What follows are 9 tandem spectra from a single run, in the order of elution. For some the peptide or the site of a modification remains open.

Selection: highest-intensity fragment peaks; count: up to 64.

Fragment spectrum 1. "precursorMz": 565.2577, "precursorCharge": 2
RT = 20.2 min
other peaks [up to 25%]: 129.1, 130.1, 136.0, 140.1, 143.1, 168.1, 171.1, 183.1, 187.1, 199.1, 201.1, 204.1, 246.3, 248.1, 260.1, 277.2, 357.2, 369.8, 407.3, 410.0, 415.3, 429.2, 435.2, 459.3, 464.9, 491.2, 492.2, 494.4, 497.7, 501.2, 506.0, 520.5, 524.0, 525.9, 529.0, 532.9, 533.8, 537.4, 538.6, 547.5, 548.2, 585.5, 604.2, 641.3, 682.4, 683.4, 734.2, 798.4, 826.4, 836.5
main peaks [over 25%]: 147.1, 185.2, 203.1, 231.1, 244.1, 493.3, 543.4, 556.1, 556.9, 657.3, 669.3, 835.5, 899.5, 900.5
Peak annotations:
| m/z | ion |
|---|---|
| 147.1 | y1 +K |
| 407.3 | y3 +FL |
| 683.4 | y5 +M(ox)E |
| 798.4 | y6 +D |
| 899.5 | y7 +T |
| 231.1 | b2 +TE |
| 429.2 | b4-H2O |
| 203.1 | a2 |
| 556.1 | p-H2O^2 |
| 900.5 | y7+i |
Ranked matches:
1. TETDM(ox)EFLK - 0.95
Theoretical neutral mass: 1128.5009 Da; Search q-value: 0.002; Species: Methanothrix soehngenii; Neutral mass: 1128.501 Da; Order not shown by the fragments: T1-E2, M5-E6, F7-L8

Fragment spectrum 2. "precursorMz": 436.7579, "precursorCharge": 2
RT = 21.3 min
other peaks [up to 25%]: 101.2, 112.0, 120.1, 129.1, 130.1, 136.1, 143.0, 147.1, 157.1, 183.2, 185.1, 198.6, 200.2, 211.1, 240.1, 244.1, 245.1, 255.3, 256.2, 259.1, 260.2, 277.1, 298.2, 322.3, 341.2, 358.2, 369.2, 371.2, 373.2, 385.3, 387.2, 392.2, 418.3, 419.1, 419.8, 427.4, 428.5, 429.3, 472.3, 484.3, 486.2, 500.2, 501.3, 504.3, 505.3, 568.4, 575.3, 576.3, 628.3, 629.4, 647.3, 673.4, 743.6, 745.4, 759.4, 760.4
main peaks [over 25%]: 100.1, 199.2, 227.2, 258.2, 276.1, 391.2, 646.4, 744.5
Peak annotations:
| m/z | ion |
|---|---|
| 147.1 | y1 +K |
| 276.1 | y2 +E |
| 391.2 | y3 +D |
| 504.3 | y4 +L |
| 575.3 | y5 +A |
| 646.4 | y6 +A |
| 759.4 | y7 +L |
| 227.2 | b2 +LL |
| 298.2 | b3 +A |
| 369.2 | b4 +A |
| 129.1 | y1-H2O |
| 258.2 | y2-H2O |
| 373.2 | y3-H2O |
| 486.2 | y4-H2O |
| 628.3 | y6-H2O |
| 199.2 | a2 |
| 392.2 | y3+i |
| 505.3 | y4+i |
| 576.3 | y5+i |
| 647.3 | y6+i |
| 760.4 | y7+i |
Ranked matches:
1. LLAALDEK - 0.99
Theoretical neutral mass: 871.5015 Da; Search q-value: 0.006; Species: Ruminiclostridium cellulolyticum; Neutral mass: 871.501 Da; Order not shown by the fragments: none

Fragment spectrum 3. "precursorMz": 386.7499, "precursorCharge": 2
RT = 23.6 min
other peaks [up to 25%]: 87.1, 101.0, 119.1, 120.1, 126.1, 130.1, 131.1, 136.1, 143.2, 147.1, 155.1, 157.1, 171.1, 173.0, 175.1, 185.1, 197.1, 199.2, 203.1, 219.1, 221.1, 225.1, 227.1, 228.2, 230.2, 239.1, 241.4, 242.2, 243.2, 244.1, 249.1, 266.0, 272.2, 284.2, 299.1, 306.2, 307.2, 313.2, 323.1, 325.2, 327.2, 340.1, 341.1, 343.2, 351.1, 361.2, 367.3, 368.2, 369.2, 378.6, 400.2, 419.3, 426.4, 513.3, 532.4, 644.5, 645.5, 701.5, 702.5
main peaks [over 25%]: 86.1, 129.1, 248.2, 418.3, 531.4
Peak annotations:
| m/z | ion |
|---|---|
| 147.1 | y1 +K |
| 248.2 | y2 +T |
| 361.2 | y3 +L |
| 418.3 | y4 +G |
| 531.4 | y5 +I |
| 644.5 | y6 +L |
| 701.5 | y7 +G |
| 129.1 | b2 +AG |
| 242.2 | b3 +L |
| 230.2 | y2-H2O |
| 400.2 | y4-H2O |
| 513.3 | y5-H2O |
| 101.0 | a2 |
| 86.1 | immonium L/I |
| 419.3 | y4+i |
| 532.4 | y5+i |
| 645.5 | y6+i |
| 702.5 | y7+i |
Ranked matches:
1. AGLIGLTK - 0.98
Theoretical neutral mass: 771.4854 Da; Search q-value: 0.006; Neutral mass: 771.485 Da; Order not shown by the fragments: none

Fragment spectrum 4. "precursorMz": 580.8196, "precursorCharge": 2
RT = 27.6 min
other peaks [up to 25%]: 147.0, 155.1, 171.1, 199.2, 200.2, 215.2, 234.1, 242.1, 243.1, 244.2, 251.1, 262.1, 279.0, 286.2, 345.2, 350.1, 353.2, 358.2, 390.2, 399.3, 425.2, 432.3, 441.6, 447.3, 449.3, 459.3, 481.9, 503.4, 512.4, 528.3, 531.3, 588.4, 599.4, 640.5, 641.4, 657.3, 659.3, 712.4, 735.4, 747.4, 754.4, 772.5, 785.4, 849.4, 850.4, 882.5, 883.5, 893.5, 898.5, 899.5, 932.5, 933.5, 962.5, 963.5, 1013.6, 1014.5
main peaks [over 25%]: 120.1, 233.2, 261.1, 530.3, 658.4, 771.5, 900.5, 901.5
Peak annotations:
| m/z | ion |
|---|---|
| 147.0 | y1 +K |
| 261.1 | y2 +N |
| 390.2 | y3 +E |
| 503.4 | y4 +L |
| 171.1 | b2 +IG |
| 286.2 | b3 +D |
| 399.3 | b4 +L |
| 530.3 | b5 +M |
| 658.4 | b6 +K |
| 771.5 | b7 +L |
| 900.5 | b8 +E |
| 1014.5 | b9 +N |
| 243.1 | y2-H2O |
| 244.2 | y2-NH3 |
| 512.4 | b5-H2O |
| 640.5 | b6-H2O |
| 641.4 | b6-NH3 |
| 754.4 | b7-NH3 |
| 882.5 | b8-H2O |
| 531.3 | b5+i |
| 659.3 | b6+i |
| 772.5 | b7+i |
| 901.5 | b8+i |
Ranked matches:
1. IGDLMKLENK - 0.90
Theoretical neutral mass: 1159.6271 Da; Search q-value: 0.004; Species: Methanothrix soehngenii; Neutral mass: 1159.625 Da; Order not shown by the fragments: I1-G2

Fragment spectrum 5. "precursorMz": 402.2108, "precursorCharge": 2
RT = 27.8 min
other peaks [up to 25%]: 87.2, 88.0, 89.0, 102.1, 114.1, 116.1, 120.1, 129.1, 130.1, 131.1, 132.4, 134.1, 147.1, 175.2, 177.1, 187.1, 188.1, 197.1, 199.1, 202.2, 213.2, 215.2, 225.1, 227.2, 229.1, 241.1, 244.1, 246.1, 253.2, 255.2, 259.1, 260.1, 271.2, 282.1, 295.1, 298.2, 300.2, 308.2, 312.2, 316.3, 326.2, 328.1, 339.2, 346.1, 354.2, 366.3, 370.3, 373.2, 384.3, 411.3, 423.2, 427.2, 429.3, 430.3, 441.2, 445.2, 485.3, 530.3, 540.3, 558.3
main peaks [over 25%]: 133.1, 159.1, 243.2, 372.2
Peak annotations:
| m/z | ion |
|---|---|
| 133.1 | y1 +N |
| 246.1 | y2 +L |
| 187.1 | b2 +SV |
| 300.2 | b3 +I |
| 429.3 | b4 +E |
| 558.3 | b5 +E |
| 116.1 | y1-NH3 |
| 229.1 | y2-NH3 |
| 282.1 | b3-H2O |
| 411.3 | b4-H2O |
| 540.3 | b5-H2O |
| 159.1 | a2 |
| 430.3 | b4+i |
Ranked matches:
1. SVIEELN - 0.70
2. other - 0.30
Neutral mass: 802.407 Da

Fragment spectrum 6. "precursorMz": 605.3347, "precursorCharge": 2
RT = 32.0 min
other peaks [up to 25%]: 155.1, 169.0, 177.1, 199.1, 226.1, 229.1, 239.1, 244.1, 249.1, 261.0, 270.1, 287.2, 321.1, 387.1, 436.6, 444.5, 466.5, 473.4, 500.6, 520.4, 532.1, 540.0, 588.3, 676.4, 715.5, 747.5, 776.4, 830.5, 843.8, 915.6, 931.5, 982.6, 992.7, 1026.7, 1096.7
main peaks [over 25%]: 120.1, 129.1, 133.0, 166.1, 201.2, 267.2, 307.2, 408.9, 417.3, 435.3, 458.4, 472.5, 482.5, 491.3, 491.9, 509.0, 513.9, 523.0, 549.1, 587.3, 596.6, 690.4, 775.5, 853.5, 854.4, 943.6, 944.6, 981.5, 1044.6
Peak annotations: -
Ranked matches: none found
Neutral mass: 1208.655 Da

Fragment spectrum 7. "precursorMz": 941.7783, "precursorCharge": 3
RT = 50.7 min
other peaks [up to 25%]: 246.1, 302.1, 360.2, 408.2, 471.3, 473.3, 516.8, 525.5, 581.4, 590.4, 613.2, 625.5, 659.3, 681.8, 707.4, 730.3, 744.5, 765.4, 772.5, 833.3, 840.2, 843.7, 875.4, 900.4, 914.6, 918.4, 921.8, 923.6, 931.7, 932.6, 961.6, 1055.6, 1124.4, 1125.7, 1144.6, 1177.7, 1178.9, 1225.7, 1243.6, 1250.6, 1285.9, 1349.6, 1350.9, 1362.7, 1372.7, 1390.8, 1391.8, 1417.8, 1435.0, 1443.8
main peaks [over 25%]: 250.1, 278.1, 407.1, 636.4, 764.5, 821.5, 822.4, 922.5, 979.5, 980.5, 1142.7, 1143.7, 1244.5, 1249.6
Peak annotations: -
Ranked matches: unknown
Neutral mass: 2822.313 Da

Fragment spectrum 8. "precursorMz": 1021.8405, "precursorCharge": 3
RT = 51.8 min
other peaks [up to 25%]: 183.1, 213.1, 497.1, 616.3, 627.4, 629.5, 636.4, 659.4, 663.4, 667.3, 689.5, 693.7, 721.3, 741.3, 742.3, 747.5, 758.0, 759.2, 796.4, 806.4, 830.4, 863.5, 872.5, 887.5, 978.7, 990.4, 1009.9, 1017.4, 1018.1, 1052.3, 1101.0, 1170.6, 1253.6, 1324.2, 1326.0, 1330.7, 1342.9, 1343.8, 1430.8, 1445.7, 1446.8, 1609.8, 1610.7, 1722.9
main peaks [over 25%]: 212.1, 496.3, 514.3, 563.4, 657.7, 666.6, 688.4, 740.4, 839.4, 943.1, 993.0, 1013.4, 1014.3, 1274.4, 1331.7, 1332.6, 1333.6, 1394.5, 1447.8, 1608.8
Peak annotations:
| m/z | ion |
|---|---|
| 688.4 | y6 |
| 990.4 | y9 +NGM |
| 1331.7 | y12 +PDE |
| 666.6 | y12^2 |
| 1445.7 | y13 +N |
| 1608.8 | y14 +Y |
| 514.3 | b6 |
| 1342.9 | b14 |
| 212.1 | b3-H2O |
| 1253.6 | b13-H2O |
| 1170.6 | b12 or y21^2 |
| 689.5 | y6+i |
| 1332.6 | y12+i |
| 1446.8 | y13+i |
| 1609.8 | y14+i |
Ranked matches:
1. AGTVGQPLFGIETAIYNPDENGMGEIITR - 0.90
Theoretical neutral mass: 3062.5019 Da; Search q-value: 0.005; Species: Ruminiclostridium cellulolyticum; Neutral mass: 3062.500 Da; Order not shown by the fragments: A1-Q6, P7-A14, P18-E20, N21-M23, G24-R29

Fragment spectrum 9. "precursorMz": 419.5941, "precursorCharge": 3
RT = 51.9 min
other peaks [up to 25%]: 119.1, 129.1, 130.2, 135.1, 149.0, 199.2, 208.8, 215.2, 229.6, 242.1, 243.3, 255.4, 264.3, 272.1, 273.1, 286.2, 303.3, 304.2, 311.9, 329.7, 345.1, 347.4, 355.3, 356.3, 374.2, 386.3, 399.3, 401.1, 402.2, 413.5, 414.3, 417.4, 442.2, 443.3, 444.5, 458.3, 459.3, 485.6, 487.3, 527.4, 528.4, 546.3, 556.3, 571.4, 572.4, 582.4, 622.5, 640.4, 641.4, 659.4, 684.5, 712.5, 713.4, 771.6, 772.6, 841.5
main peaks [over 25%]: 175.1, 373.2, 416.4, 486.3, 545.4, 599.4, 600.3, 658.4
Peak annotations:
| m/z | ion |
|---|---|
| 175.1 | y1 +R |
| 345.1 | y3 +GL |
| 458.3 | y4 +L |
| 356.3 | b3 +NLK |
| 442.2 | y8-H2O^2 |
| 571.4 | y5 or b5 |
| 459.3 | y4+i |
Ranked matches:
1. NLKSKDLLGLR - 0.70
2. other - 0.30
Neutral mass: 1255.760 Da

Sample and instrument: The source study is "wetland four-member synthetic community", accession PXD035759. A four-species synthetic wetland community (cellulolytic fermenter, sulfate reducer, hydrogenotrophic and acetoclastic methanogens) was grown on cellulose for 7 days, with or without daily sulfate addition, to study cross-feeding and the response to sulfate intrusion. Sample details: organism: Ruminiclostridium cellulolyticum + Desulfovibrio vulgaris + Methanospirillum hungatei + Methanosaeta concilii; strain: H10 + Hildenborough + JF-1 + GP6; material: cells (quad-culture cell pellet); medium: modified VM medium with 10 g/L cellulose. For digestion, trypsin was used. The fragmentation method was HCD, and the measurements were made on LTQ Orbitrap Elite. Fragment masses are of low resolution, good to about 0.5 m/z.